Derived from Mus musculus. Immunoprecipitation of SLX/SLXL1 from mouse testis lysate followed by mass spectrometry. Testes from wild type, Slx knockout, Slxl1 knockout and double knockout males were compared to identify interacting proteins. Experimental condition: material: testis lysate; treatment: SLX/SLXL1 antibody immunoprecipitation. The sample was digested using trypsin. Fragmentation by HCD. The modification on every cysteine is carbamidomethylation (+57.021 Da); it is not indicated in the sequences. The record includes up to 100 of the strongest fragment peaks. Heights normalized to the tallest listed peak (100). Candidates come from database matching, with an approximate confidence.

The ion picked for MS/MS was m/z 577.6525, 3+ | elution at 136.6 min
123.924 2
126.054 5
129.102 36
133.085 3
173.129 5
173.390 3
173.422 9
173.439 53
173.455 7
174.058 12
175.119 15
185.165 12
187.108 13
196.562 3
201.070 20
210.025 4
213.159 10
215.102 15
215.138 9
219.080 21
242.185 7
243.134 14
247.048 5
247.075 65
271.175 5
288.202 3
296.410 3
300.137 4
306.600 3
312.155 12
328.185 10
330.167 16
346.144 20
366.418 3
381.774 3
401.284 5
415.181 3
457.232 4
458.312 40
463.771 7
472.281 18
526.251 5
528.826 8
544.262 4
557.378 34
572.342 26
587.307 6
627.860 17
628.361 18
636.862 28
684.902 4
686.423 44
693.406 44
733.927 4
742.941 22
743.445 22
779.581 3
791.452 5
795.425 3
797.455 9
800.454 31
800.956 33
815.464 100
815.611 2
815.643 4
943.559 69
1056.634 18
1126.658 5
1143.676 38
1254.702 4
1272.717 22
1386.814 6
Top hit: MDVLESLKEEVGLLR (prob. 99%)
Molecular formula: C75H131N19O25S; Theoretical neutral mass: 1729.9284 Da; Precursor error: +4.2 ppm; Share of listed intensity explained: 81%; Taxon: Mus musculus; Observed mass: 1729.936 Da
Fragment annotation:
- 175.119: y1+ +R
- 288.202: y2+ +L
- 401.284: y3+ +L
- 458.312: y4+ +G
- 557.378: y5+ +V
- 686.423: y6+ +E
- 815.464: y7+ +E
- 943.559: y8+ +K
- 472.281: y8++
- 1056.634: y9+ +L
- 528.826: y9++
- 1143.676: y10+ +S
- 572.342: y10++
- 1272.717: y11+ +E
- 636.862: y11++
- 693.406: y12++ +L
- 742.941: y13++ +V
- 800.454: y14++ +D
- 247.075: b2+ +MD
- 346.144: b3+ +V
- 271.175: y2-NH3+
- 797.455: y7-H2O+
- 463.771: y8-NH3++
- 1126.658: y10-NH3+
- 1254.702: y11-H2O+
- 627.860: y11-H2O++
- 733.927: y13-H2O++
- 791.452: y14-H2O++
- 219.080: a2+
- 185.165: VL-CO internal
- 187.108: DV-CO internal
- 213.159: VL internal
- 215.102: DV internal
- 215.138: LE-CO internal
- 242.185: LK internal
- 243.134: LE internal
- 312.155: LES-H2O internal
- 328.185: DVL internal
- 330.167: LES internal
- 415.181: EEVG internal
- 457.232: DVLE internal
- 628.361: y11-H2O++ 13C
- 743.445: y13++ 13C
- 800.956: y14++ 13C